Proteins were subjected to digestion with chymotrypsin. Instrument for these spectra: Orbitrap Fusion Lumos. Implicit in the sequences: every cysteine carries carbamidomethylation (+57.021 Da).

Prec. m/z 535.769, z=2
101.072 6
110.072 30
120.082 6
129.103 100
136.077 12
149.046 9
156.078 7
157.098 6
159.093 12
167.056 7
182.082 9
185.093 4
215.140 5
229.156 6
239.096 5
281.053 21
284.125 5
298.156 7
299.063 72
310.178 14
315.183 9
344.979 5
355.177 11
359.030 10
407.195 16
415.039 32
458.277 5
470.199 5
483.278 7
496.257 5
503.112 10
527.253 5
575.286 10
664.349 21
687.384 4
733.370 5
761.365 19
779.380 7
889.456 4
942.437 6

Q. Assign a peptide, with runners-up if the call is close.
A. KYDPAWKY (99%)

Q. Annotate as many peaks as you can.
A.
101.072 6 ?
110.072 30 ?
120.082 6 ?
129.103 100 ?
136.077 12 Y immonium
149.046 9 ?
156.078 7 ?
157.098 6 ?
159.093 12 W immonium
167.056 7 ?
182.082 9 y1
185.093 4 ?
215.140 5 ?
229.156 6 ?
239.096 5 ?
281.053 21 ?
284.125 5 int. DPA
298.156 7 ?
299.063 72 ?
310.178 14 y2
315.183 9 ?
344.979 5 ?
355.177 11 int. PAW
359.030 10 ?
407.195 16 b3
415.039 32 ?
458.277 5 ?
470.199 5 int. DPAW
483.278 7 int. PAWK
496.257 5 y3
503.112 10 ?
527.253 5 parent-NH3^2
575.286 10 b5
664.349 21 y5
687.384 4 ?
733.370 5 a6
761.365 19 b6
779.380 7 y6
889.456 4 b7
942.437 6 y7

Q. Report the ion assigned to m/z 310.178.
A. m/z 310.178, ion y2, the last 2 residues (KY), charge 1+.